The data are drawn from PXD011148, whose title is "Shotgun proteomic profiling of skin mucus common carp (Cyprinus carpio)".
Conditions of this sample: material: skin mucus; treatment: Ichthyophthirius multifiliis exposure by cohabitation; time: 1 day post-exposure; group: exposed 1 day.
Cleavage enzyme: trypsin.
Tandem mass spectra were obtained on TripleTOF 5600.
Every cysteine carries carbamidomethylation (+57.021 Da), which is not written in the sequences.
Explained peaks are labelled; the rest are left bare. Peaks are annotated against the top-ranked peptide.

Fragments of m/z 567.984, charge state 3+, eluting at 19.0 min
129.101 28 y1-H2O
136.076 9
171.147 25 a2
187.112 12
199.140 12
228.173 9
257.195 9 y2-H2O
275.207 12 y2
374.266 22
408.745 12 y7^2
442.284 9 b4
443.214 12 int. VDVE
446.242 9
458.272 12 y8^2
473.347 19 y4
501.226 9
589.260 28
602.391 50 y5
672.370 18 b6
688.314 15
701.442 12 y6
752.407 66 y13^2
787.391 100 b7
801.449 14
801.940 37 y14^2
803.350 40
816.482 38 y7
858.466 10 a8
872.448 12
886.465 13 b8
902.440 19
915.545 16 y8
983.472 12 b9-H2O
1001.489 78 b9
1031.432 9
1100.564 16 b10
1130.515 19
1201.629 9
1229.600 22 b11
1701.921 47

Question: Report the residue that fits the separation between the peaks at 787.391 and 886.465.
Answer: The residue matching the gap of 99.074 is valine (V), residue mass 99.068.

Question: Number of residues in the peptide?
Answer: Number of residues: 15.

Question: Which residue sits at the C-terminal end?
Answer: Lysine, symbol K.

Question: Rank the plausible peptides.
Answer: {"VVSRTEDVDVEVVKK": "99%"}

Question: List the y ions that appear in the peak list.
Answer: y2, y4, y5, y6, y7, y8, y13 and y14.

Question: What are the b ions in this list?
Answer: b4, b6, b7, b8, b9, b10 and b11.

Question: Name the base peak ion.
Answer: m/z 787.391 is assigned as b7, that is, the first 7 residues (VVSRTED), charge 1+.